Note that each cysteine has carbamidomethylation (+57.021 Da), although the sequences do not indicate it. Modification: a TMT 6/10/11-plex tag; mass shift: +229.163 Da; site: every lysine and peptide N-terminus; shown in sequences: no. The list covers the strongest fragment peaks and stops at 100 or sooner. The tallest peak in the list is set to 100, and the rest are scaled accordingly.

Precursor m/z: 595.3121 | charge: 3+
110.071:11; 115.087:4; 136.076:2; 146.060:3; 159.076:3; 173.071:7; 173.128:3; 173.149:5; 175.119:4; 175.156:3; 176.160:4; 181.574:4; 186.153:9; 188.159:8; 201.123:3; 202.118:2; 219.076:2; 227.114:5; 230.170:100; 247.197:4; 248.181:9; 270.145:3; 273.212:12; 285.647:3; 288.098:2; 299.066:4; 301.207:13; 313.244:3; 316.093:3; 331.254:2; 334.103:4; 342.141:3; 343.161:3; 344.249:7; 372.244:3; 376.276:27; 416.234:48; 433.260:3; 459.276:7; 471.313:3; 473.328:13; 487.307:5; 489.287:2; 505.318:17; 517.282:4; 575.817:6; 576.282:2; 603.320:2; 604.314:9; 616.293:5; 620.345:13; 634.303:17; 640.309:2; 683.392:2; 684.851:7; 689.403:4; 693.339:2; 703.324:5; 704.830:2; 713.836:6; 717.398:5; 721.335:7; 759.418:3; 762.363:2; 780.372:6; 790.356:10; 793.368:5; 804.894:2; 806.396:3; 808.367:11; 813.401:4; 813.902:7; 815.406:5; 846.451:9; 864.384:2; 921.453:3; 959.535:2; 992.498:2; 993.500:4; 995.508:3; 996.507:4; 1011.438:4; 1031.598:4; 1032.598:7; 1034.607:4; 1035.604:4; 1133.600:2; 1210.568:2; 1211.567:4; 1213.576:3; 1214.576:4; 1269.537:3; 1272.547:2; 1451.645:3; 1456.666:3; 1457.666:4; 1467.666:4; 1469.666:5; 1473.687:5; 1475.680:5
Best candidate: ADW[Dioxidation]SSLSRDEK
Match confidence: good, 90%
Other possibilities: none
Mods: dioxidation on W3 | Calculated mass: 1782.9154 Da | Bonds covered: 9 of 10 | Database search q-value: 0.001 | Protein: Cytochrome c oxidase subunit 4 isoform 1, mitochondrial (Cox4i1, P19783) | Residues: 68-78 | Protein's organism: Mus musculus | Measured neutral mass: 1782.914 Da | Order not fixed by the main ion series: S7-R8
Interpreted peaks:
mz,ion
230.170,intact tag
273.212,a1
301.207,b1
376.276,y1
416.234,b2
487.307,y2-H2O
505.318,y2
575.817,y8++
603.320,y3-NH3
616.293,b3-H2O
620.345,y3
634.303,b3
640.309,b9++
684.851,y9++
693.339,a4
703.324,b4-H2O
704.830,b10++
721.335,b4
759.418,y4-NH3
780.372,a5
790.356,b5-H2O
808.367,b5
846.451,y5-NH3
921.453,b6
959.535,y6-NH3
1133.600,y8-NH3

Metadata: Sample: Mus musculus. Conditions of this sample: strain: C57BL/6J background; material: hippocampus; time: postnatal day 20; extract: total proteome (phospho-enrichment flow-through), high-pH reversed-phase fraction; tmt mix: 5 control and 5 Ndr1/2 double knockout hippocampi; fraction: high-pH fraction 4. Protease for the digest: trypsin. Fragment spectra were generated by HCD and measured on Orbitrap Eclipse.